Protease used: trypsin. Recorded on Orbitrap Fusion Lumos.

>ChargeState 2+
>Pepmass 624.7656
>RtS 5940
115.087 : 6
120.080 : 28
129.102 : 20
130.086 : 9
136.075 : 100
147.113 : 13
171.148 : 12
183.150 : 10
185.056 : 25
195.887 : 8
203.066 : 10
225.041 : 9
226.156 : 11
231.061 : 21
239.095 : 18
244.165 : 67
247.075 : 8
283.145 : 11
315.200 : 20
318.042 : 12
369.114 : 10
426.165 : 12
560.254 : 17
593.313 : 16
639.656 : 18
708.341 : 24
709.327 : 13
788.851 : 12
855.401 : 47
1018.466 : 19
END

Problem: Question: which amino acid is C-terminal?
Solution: Lysine, i.e. K.

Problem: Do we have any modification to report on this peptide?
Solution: No modification to report.

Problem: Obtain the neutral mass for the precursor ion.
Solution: 1247.517 Da, i.e. (m/z − 1.00728) × 2.

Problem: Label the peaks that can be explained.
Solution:
| m/z | ion |
|---|---|
| 147.113 | y1 |
| 244.165 | y2 |
| 315.200 | y3 |
| 593.313 | y5 |
| 708.341 | y6 |
| 855.401 | y7 |
| 1018.466 | y8 |
| 231.061 | b2 |
| 129.102 | y1-H2O |
| 130.086 | y1-NH3 |
| 226.156 | y2-H2O |
| 203.066 | a2 |
| 247.075 | internal DM |
| 426.165 | internal DYF |
| 120.080 | imm. F |
| 136.075 | imm. Y |

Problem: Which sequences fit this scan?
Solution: DDYFDMFAPK
Estimated confidence: 99%

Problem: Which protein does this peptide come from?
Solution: LIM zinc-binding domain-containing protein (g.34906, A0A1B6F423, Cuerna arida), residues 366 to 375 (not unique: other genes encoding it, 5).